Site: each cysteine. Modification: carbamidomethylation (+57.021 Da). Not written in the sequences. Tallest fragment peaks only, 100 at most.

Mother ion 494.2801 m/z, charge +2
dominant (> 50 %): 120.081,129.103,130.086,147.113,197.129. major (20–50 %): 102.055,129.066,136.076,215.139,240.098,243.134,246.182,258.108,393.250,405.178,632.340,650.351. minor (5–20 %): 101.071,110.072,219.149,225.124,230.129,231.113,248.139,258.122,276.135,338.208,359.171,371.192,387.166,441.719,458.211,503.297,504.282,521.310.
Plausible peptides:
  [Gln->pyro-Glu]-QLLEQFVK (confidence 0.99)
Modifications: cyclisation to pyroglutamate on the N-terminus | Chemical formula: C47H74N10O13 | Explained intensity: 85% | Bonds covered: 6 of 7 | Protein's organism: Rattus norvegicus | Neutral mass: 986.546 Da
Explained peaks:
  101.071 immonium Q
  102.055 immonium E
  120.081 immonium F
  129.103 y1-H2O
  130.086 y1-NH3
  147.113 y1
  197.129 a2
  215.139 int. LE-CO
  225.124 b2
  240.098 int. EQ-H2O
  243.134 int. LE
  246.182 y2
  248.139 int. QF-CO
  258.108 int. EQ
  276.135 int. QF
  338.208 b3
  371.192 int. LEQ
  387.166 int. EQF-H2O
  393.250 y3
  405.178 int. EQF
  503.297 y4-H2O
  504.282 y4-NH3
  521.310 y4
  632.340 y5-H2O
  650.351 y5

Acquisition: Sample organism: Rattus norvegicus. For digestion, trypsin was used.